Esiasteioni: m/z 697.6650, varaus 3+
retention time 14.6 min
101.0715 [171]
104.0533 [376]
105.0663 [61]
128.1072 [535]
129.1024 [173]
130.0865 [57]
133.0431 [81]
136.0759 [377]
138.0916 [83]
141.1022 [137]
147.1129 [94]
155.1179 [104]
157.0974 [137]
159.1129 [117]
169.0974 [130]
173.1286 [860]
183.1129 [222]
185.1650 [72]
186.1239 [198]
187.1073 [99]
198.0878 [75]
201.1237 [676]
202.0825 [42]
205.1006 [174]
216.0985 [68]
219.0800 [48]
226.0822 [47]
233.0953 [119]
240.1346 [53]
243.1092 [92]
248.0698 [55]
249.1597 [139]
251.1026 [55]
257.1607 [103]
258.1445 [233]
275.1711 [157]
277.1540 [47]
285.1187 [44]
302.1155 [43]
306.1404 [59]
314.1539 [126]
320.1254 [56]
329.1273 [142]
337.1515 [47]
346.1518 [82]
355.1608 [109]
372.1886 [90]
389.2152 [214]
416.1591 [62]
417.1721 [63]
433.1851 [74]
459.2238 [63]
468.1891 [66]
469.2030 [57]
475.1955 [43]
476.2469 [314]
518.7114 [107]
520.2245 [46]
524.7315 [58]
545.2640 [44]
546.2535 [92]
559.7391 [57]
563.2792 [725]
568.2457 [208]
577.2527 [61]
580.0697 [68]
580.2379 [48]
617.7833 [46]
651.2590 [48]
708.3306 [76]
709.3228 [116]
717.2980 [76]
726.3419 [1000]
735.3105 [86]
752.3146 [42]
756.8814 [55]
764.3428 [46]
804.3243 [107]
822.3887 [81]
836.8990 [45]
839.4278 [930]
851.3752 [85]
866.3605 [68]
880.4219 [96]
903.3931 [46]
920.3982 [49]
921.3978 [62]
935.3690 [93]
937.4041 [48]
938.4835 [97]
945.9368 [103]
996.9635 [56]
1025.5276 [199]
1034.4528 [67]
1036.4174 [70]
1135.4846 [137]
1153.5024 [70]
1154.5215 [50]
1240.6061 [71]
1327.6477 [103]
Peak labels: y1 +K (147.1129) | y2 +Q (275.1711) | y2++ (138.0916) | y3 +N (389.2152) | y4 +S (476.2469) | y5 +S (563.2792) | y6 +Y (726.3419) | y7 +L (839.4278) | y9 +SV (1025.5276) | y11 +SQ (1240.6061) | y12 +S (1327.6477) | y13++ +K[+57.0215] (756.8814) | y14++ +C[+57.0215] (836.8990) | y15++ +S (880.4219) | y16++ +M (945.9368) | b2 +VT (201.1237) | b6 (764.3428) | b7 +S (851.3752) | b10 +SQS (1153.5024) | b10++ (577.2527) | y1-H2O (129.1024) | y1-NH3 (130.0865) | y2-H2O (257.1607) | y2-NH3 (258.1445) | y3-NH3 (372.1886) | y4-NH3 (459.2238) | y5-H2O (545.2640) | y5-NH3 (546.2535) | y6-H2O (708.3306) | y6-NH3 (709.3228) | y6-NH3++ (355.1608) | b2-H2O (183.1129) | b3-H2O (314.1539) | b8-H2O (920.3982) | b9-H2O++ (524.7315) | b10-H2O (1135.4846) | b10-H2O++ (568.2457) | b11-H2O++ (617.7833) | a2 (173.1286) | int(SV-CO) (159.1129) | int(SV-H2O) (169.0974) | int(SV) (187.1073) | int(SQ-H2O) (198.0878) | int(SN) (202.0825) | int(TM-CO) (205.1006) | int(SQ) (216.0985) | int(MS) (219.0800) | int(TM) (233.0953) | int(NQ) (243.1092) | int(SC[+57.0215]) (248.0698) | int(LY-CO) (249.1597) | int(YS) (251.1026) | int(LY) (277.1540) | int(TMS-H2O) (302.1155) | int(TMS) (320.1254) | int(C[+57.0215]K[+57.0215]) (346.1518) | int(SSNQ) (417.1721) | int(SC[+57.0215]K[+57.0215]) (433.1851) | imm. Q (101.0715) | imm. M (104.0533) | imm. C(cam) (133.0431) | imm. Y (136.0759)
Putative peptide: VTMSC[+57.0215]K[+57.0215]SSQSVLYSSNQK
Certainty: 0.90
Modified residues: carbamidomethylation on C5 and carbamidomethylation on K6 | Calculated monoisotopic mass: 2089.9772 Da | Intensity explained: 76% | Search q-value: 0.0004 | Order taken from the database: V1-T2, S8-Q9

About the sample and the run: The protease used was trypsin. Note that the data were acquired on Q Exactive HF with HCD fragmentation.